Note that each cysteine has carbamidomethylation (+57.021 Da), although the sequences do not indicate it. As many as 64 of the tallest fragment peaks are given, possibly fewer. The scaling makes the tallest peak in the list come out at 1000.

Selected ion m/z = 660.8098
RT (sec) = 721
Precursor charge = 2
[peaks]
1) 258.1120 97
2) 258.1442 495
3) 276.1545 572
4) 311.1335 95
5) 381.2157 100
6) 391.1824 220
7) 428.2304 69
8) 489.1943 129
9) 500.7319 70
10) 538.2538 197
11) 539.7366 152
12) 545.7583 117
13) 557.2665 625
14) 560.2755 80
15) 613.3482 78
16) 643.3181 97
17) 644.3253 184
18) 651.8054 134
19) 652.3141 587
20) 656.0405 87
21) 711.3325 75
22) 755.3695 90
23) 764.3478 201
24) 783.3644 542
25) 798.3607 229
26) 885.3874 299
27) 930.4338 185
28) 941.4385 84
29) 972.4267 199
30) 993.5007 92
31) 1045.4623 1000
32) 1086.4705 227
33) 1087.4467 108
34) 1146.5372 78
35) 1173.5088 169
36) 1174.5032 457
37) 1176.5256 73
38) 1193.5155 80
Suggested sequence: RAEAEPEFDEK (confidence 0.99)
Chemical formula: C56H85N15O22 | Explained intensity: 57% | Cleavages seen: 6 of 10 | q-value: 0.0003 | Source protein: Arginine--tRNA ligase (argS, Q1D785) | Protein's organism: Myxococcus xanthus
Identified fragments:
y2-18	258.1442
y2	276.1545
y3	391.1824
b4	428.2304
y4	538.2538
b5	557.2665
prec-18^2	651.8054
a7	755.3695
y6	764.3478
b7	783.3644
b8	930.4338
b9	1045.4623
b10	1174.5032

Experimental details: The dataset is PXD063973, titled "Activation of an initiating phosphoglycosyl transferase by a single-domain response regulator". This sample is of Myxococcus xanthus DK 1622 origin. The peptides come from proteins digested with trypsin. Spectra were acquired by HCD fragmentation; the instrument was Orbitrap Exploris 480.